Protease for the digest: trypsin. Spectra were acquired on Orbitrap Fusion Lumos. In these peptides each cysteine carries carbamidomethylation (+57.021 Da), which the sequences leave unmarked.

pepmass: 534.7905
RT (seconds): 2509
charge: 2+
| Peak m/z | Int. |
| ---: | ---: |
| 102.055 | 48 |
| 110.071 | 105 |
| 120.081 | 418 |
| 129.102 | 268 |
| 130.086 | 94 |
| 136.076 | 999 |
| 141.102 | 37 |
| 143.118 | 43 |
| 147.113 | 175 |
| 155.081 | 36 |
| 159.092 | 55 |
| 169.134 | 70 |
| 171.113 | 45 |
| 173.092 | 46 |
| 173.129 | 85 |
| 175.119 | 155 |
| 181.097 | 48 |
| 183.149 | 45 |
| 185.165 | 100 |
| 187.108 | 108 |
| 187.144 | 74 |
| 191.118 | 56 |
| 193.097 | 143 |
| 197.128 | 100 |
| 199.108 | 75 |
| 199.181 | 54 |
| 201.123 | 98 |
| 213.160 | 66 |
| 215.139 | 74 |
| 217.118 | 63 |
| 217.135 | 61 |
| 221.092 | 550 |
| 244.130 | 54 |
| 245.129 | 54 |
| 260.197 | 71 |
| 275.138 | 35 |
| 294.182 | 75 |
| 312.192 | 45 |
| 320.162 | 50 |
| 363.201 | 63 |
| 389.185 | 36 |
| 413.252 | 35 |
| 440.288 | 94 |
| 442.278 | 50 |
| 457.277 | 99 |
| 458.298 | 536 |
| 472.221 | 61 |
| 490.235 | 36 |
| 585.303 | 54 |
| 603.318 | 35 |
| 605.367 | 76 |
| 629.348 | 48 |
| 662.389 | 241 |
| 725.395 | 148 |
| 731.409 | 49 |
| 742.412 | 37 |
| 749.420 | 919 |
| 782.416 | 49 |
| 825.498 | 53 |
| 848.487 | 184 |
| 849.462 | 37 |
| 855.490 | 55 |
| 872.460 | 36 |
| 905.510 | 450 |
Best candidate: YGVSGFPTIK, 99%
Formula: C51H77N11O14
Calculated mass: 1067.5651 Da
Mass error: +1.2 ppm
Matched intensity: 75%
Backbone bonds with an ion: 8 of 9
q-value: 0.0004
Residues the ladder does not order: P7-T8
Peak identities: [(147.113, "y1"), (260.197, "y2"), (458.298, "y4"), (605.367, "y5"), (662.389, "y6"), (749.420, "y7"), (848.487, "y8"), (905.510, "y9"), (221.092, "b2"), (320.162, "b3"), (129.102, "y1-18"), (130.086, "y1-17"), (440.288, "y4-18"), (294.182, "y5-18^2"), (731.409, "y7-18"), (389.185, "b4-18"), (193.097, "a2"), (171.113, "internal PT-28"), (181.097, "internal PT-18"), (187.108, "internal VS"), (187.144, "internal TI-28"), (197.128, "internal TI-18"), (199.108, "internal PT"), (215.139, "internal TI"), (217.135, "internal FP-28"), (244.130, "internal GVS"), (245.129, "internal FP"), (312.192, "internal PTI"), (120.081, "Imm-F"), (136.076, "Imm-Y")]